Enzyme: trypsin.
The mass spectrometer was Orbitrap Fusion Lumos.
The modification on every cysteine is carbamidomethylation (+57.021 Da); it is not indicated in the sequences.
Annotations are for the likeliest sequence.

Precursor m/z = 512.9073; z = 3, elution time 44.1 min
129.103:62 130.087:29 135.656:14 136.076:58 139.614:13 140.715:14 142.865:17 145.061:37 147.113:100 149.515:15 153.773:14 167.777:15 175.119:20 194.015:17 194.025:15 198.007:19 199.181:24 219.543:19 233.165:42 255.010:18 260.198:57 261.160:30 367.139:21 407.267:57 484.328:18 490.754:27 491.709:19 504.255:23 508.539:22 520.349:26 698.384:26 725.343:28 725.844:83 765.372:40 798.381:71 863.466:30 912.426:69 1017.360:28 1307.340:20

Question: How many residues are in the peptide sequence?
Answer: Length: 13 residues.

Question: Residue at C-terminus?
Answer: K, lysine.

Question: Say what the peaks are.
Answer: y1 +K = 147.113; y2 +I = 260.198; y3 +F = 407.267; y4 +I = 520.349; y7 +NND = 863.466; y12++ = 725.343; b2 +SG = 145.061; b9 = 1017.360; y1-H2O = 129.103; y1-NH3 = 130.087; internal NDH = 367.139; Imm-Y = 136.076

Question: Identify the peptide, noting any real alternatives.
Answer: SGNDHYNNDIFIK (0.99)

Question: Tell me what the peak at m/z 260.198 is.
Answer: m/z 260.198 is labelled y2, which refers to the last 2 residues (IK), charge 1+.